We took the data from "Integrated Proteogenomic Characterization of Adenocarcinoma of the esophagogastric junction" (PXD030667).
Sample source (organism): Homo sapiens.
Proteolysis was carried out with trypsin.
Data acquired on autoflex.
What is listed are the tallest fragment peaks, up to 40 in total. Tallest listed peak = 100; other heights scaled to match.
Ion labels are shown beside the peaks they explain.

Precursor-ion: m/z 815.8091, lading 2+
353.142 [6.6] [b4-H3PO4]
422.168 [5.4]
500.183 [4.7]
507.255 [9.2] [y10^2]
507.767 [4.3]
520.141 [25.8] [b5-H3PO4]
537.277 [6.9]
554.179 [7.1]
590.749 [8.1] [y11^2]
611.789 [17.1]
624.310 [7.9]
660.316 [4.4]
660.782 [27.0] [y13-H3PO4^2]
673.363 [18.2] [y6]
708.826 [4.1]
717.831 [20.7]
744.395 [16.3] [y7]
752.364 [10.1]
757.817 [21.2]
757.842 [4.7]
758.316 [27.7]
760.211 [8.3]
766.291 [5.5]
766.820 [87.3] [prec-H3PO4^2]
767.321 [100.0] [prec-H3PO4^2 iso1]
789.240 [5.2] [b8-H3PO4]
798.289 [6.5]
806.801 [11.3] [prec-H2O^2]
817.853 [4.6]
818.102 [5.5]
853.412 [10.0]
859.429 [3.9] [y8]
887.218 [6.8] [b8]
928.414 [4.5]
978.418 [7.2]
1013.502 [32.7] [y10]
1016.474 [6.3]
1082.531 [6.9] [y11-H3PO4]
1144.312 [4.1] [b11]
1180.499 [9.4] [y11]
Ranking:
  DPS(+79.97)AS(+79.97)PGDAGEQAIR, confident, 99%
Modified residues: phosphorylation on S3 and phosphorylation on S5
Molecular formula: C59H97N19O31P2
Theoretical neutral mass: 1629.6073 Da
Intensity explained: 65%
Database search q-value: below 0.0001
Taxon: Homo sapiens
Observed mass: 1629.604 Da
Stretches of unproven order: D1-A4, P6-G7, G10-E11, Q12-R15